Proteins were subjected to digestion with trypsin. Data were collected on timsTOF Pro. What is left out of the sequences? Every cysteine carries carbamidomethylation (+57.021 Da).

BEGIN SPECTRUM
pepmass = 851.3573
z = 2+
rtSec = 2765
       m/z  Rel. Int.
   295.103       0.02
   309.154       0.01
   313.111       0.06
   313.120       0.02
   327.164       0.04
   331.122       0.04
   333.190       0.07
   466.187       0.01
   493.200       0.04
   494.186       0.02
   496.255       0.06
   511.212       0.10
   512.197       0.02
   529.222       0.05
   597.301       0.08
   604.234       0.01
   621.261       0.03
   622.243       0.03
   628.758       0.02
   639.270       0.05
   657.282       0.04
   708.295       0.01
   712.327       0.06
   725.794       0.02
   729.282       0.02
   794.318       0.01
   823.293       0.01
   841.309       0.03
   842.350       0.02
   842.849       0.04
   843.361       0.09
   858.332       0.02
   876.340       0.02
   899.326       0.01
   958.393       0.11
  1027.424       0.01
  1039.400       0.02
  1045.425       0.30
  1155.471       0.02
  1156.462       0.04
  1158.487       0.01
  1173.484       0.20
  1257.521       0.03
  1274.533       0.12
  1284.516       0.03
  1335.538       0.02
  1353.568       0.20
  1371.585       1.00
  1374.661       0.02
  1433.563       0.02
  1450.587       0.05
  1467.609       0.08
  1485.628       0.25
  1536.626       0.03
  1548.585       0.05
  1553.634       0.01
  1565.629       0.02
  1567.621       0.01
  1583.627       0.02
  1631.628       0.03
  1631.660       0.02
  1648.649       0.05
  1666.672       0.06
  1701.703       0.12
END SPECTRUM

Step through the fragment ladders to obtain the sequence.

The neutral mass is 1700.700 Da for the 2+ precursor at m/z 851.3573.

Beginning at water plus a proton (19.018), read the y ions from the C-terminus:
y2 333.190: +314.172 = a mass that would fit K + W
y3 496.255: +163.065 = Y
y4 597.301: +101.046 = T
y5 712.327: +115.026 = D
y6 843.361: +131.034 = M
y7 958.393: +115.032 = D
y8 1045.425: +87.032 = S
y9 1173.484: +128.059 = Q
y10 1274.533: +101.049 = T
y11 1371.585: +97.052 = P
y12 1485.628: +114.043 = N
Last y ion to whole peptide (MH+): 216.08 = a mass that would fit D + T, or E + S

b series, read from the N-terminus, beginning at a proton (1.007):
b(n) 331.122: +330.115 = a gap of unknown composition
b(n) 529.222: +198.100 = a mass that would fit P + T
b(n) 657.282: +128.060 = Q

The steps fix [216.08]NPTQSDMDTY[314.172], where a mass stands for residues that they leave open.

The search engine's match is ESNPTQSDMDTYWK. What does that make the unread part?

The gap of 216.08 is ES, calculated 216.075.
The gap of 314.172 is WK, calculated 314.174.
The peptide's calculated mass is 1700.699 Da.

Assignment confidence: 99%
Peaks accounted for:
mz,ion
309.154,internal-PTQ-H2O
313.111,b3-H2O
327.164,internal-PTQ
331.122,b3
333.190,y2
496.255,y3
511.212,b5-H2O
512.197,b5-NH3
529.222,b5
597.301,y4
628.758,y10-H2O++
639.270,b6-H2O
657.282,b6
712.327,y5
842.350,prec-H2O++
842.849,prec-NH3++
843.361,y6
958.393,y7
1027.424,y8-H2O
1045.425,y8
1155.471,y9-H2O
1156.462,y9-NH3
1173.484,y9
1274.533,y10
1353.568,y11-H2O
1371.585,y11
1467.609,y12-H2O
1485.628,y12
1701.703,prec